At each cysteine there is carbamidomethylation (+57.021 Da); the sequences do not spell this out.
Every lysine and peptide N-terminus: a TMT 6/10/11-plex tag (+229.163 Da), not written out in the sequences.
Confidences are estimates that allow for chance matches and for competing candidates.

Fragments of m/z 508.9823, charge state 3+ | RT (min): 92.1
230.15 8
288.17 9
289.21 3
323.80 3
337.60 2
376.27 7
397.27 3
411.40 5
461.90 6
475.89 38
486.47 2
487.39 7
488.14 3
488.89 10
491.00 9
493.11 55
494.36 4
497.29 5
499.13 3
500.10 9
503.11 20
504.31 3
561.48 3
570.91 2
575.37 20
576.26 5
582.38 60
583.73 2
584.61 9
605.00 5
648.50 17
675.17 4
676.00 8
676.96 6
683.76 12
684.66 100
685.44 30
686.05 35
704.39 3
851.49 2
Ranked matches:
  SKFEAQK (0.99)
Modified residues: only the fixed ones
Monoisotopic mass: 1523.9280 Da
Error: -1.9 ppm
Matched intensity: 22%
Measured neutral mass: 1523.925 Da
Order not shown by the fragments: A5-Q6
What each peak is: y3 2+ at 288.17 | y1 at 376.27 | b3 2+ at 411.40 | b4 2+ at 475.89 | y2-NH3 at 487.39 | parent-H2O 3+ at 503.11 | y3 or b6 2+ at 575.37 | y6 2+ at 605.00 | y4 at 704.39 | y5 at 851.49

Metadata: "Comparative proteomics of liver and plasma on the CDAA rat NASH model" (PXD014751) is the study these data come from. The sample analysed here came from Rattus norvegicus. Sample conditions: strain: Han Wistar (RjHan:WI); time: 12 weeks on diet; diet: CDAA and CSAA animals mixed in one TMT plex. The protein sample was treated with trypsin for digestion. Fragmentation by CID; spectra measured on Orbitrap Fusion Lumos. Expect fragment mass errors of up to 0.5 m/z.